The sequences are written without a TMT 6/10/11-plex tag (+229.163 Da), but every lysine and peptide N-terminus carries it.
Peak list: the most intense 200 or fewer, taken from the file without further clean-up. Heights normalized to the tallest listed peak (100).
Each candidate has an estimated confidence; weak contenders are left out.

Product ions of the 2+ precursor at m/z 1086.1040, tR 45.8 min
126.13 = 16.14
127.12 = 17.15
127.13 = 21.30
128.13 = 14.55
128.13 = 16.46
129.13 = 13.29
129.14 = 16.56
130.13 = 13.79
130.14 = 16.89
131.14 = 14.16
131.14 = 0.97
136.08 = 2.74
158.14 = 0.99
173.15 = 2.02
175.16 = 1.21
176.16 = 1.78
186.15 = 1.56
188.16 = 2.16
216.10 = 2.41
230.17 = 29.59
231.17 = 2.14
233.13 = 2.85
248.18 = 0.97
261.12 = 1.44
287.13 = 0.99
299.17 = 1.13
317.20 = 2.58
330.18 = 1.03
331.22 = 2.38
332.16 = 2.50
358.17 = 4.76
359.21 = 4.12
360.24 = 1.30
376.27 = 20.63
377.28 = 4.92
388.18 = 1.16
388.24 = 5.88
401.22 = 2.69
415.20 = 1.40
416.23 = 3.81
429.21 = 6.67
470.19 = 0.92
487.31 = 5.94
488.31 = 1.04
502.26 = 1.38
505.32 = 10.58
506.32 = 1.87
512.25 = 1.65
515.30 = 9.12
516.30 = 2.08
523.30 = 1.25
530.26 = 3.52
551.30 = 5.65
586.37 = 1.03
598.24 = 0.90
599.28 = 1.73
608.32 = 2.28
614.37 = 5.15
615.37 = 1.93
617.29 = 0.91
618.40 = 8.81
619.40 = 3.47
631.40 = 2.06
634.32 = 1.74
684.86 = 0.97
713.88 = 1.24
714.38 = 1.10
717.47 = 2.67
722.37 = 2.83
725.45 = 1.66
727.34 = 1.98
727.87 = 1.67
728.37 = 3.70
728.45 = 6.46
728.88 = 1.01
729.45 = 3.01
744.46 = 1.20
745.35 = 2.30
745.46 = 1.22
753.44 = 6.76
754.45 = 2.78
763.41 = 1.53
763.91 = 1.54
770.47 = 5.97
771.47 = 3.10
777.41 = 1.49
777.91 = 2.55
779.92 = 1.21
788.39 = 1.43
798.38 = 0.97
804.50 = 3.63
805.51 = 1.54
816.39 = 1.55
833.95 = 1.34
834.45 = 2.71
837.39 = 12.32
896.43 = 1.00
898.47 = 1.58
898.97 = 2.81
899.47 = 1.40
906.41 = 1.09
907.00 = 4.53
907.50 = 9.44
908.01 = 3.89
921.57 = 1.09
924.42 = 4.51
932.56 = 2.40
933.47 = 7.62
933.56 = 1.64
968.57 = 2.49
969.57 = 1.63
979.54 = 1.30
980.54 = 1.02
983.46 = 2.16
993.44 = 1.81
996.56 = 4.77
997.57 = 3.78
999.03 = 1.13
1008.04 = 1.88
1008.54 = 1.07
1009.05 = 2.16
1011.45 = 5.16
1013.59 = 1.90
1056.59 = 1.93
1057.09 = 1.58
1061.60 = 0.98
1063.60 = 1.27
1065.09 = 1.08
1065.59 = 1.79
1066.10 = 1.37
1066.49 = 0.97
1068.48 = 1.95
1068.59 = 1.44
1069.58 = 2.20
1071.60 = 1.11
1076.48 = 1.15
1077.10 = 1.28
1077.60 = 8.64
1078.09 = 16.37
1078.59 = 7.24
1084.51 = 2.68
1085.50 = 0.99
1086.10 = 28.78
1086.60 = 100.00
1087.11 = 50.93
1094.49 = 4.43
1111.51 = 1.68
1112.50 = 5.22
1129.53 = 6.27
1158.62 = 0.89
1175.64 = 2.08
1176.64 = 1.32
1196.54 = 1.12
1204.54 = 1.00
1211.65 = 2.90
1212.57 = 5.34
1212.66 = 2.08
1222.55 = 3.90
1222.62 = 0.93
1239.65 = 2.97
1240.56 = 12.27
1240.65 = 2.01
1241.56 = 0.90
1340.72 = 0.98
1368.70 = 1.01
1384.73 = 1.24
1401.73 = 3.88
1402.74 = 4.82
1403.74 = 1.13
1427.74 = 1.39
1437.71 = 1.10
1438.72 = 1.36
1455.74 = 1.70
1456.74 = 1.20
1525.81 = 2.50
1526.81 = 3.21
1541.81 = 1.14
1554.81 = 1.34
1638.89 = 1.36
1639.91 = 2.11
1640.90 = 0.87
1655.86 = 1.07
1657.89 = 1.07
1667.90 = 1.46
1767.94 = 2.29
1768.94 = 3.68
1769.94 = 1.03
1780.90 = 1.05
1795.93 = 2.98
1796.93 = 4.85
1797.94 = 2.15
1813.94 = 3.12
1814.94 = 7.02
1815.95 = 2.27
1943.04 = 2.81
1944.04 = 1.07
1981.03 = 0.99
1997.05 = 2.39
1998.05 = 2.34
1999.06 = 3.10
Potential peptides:
- EGVVRPENEQSVLEK [0.99]
PTMs: only the fixed ones | Elemental formula: C88[13C]8H161N23[15N]2O31 | Calculated mass: 2170.1999 Da | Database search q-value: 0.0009 | Protein: Probable cytochrome P450 12a4, mitochondrial (Cyp12a4, Q9VE00) | Residues: 300-314 | Order taken from the database: P6-E7
Peak labels: reporter = 126.13, reporter = 127.12, reporter = 127.13, reporter = 128.13, reporter = 128.13, reporter = 129.13, reporter = 129.14, reporter = 130.13, reporter = 130.14, reporter = 131.14, reporter = 131.14, whole tag = 230.17, whole tag isotope = 231.17, a1+ = 331.22, b1+ = 359.21, y1+ = 376.27, y1+ isotope = 377.28, a2+ = 388.24, b2+ = 416.23, internal PENE = 470.19, a3+ = 487.31, a3+ isotope = 488.31, y2+ = 505.32, y2+ isotope = 506.32, b3+ = 515.30, b3+ isotope = 516.30, a4+ = 586.37, internal PENEQ = 598.24, b4+ = 614.37, b4+ isotope = 615.37, y3+ = 618.40, y3+ isotope = 619.40, y4+ = 717.47, b11++ = 727.87, b5-NH3+ = 753.44, b5-NH3+ isotope = 754.45, b5+ = 770.47, b5+ isotope = 771.47, b12++ = 777.41, b12++ isotope = 777.91, y5+ = 804.50, y5+ isotope = 805.51, b13++ = 833.95, b14++ = 898.47, b14++ isotope = 898.97, b14++ 2nd isotope = 899.47, y14++ = 907.00, y14++ isotope = 907.50, y14++ 2nd isotope = 908.01, y6+ = 932.56, y6+ isotope = 933.56, a7+ = 968.57, a7+ isotope = 969.57, b7-NH3+ = 979.54, b7-NH3+ isotope = 980.54, b7+ = 996.56, b7+ isotope = 997.57, y7+ = 1061.60, prec-H2O++ = 1077.10, prec-NH3++ = 1077.60, prec-NH3++ isotope = 1078.09, prec-NH3++ 2nd isotope = 1078.59, prec++ = 1086.10, y8-NH3+ = 1158.62, y8+ = 1175.64, y8+ isotope = 1176.64, a9+ = 1211.65, a9+ isotope = 1212.66, b9-NH3+ = 1222.62, b9+ = 1239.65, b9+ isotope = 1240.65, y10+ = 1401.73, y10+ isotope = 1402.74, y10+ 2nd isotope = 1403.74, b11-NH3+ = 1437.71, b11-NH3+ isotope = 1438.72, y12-H2O+ = 1638.89, y12-H2O+ isotope = 1639.91, y12-H2O+ 2nd isotope = 1640.90, a14+ = 1767.94, a14+ isotope = 1768.94, a14+ 2nd isotope = 1769.94, b14+ = 1795.93, b14+ isotope = 1796.93, b14+ 2nd isotope = 1797.94

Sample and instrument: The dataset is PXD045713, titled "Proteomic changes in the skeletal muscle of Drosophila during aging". Organism: Drosophila melanogaster. Conditions of this sample: run type: fraction series; strain: w1118; material: thorax (skeletal muscle), male; mixed conditions: age 1 week and 8 weeks; fraction: 4. Cleavage enzyme: trypsin. The fragmentation method was HCD, and the measurements were made on Orbitrap Fusion.